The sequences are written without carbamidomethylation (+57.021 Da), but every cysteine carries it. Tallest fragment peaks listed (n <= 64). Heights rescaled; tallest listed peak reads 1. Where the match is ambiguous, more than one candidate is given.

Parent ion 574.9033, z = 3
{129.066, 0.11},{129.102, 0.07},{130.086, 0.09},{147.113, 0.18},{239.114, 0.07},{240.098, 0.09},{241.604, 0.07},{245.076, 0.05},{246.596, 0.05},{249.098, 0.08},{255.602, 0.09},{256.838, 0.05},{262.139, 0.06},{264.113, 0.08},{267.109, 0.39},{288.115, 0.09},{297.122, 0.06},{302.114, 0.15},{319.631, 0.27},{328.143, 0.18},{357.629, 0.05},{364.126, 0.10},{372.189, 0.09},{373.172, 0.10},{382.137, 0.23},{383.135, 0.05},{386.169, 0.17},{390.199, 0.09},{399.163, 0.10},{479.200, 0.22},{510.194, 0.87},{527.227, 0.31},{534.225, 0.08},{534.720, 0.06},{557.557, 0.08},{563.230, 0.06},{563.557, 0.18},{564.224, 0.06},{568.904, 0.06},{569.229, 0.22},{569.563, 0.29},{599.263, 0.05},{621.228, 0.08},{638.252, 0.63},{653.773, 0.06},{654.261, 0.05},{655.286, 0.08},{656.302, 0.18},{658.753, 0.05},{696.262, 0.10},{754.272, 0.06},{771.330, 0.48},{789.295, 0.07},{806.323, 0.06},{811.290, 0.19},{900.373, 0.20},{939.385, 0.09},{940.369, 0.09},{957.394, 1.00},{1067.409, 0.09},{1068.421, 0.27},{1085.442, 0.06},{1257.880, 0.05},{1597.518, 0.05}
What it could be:
1. HEDQQQGEDEHQDK | 0.99
Chemical formula: C67H99N23O31
Calculated mass: 1721.6877 Da
Intensity explained: 73%
Bond coverage: 11 of 13
From protein: Beta-casein (CSN2, P05814)
Residues: 41-54
Taxon: Homo sapiens
Measured neutral mass: 1721.688 Da
Residues whose order the peaks leave open: H1-E2, E10-H11
Peak annotations: [(147.113, "y1"), (262.139, "y2"), (390.199, "y3"), (656.302, "y5"), (771.330, "y6"), (386.169, "y6++"), (900.373, "y7"), (957.394, "y8"), (479.200, "y8++"), (1085.442, "y9"), (267.109, "b2"), (382.137, "b3"), (510.194, "b4"), (255.602, "b4++"), (638.252, "b5"), (319.631, "b5++"), (1067.409, "b9"), (129.102, "y1-H2O"), (130.086, "y1-NH3"), (372.189, "y3-H2O"), (373.172, "y3-NH3"), (939.385, "y8-H2O"), (940.369, "y8-NH3"), (1068.421, "y9-NH3"), (534.225, "y9-H2O++"), (534.720, "y9-NH3++"), (249.098, "b2-H2O"), (364.126, "b3-H2O"), (246.596, "b4-H2O++"), (621.228, "b5-NH3"), (239.114, "a2"), (568.904, "prec-H2O+++"), (569.229, "prec-NH3+++"), (245.076, "ED internal"), (569.563, "prec-NH3+++ M+1")]

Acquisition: Sample organism: Homo sapiens. Recorded for this sample: material: breast milk. Digestion: trypsin. How were the ions fragmented? By HCD.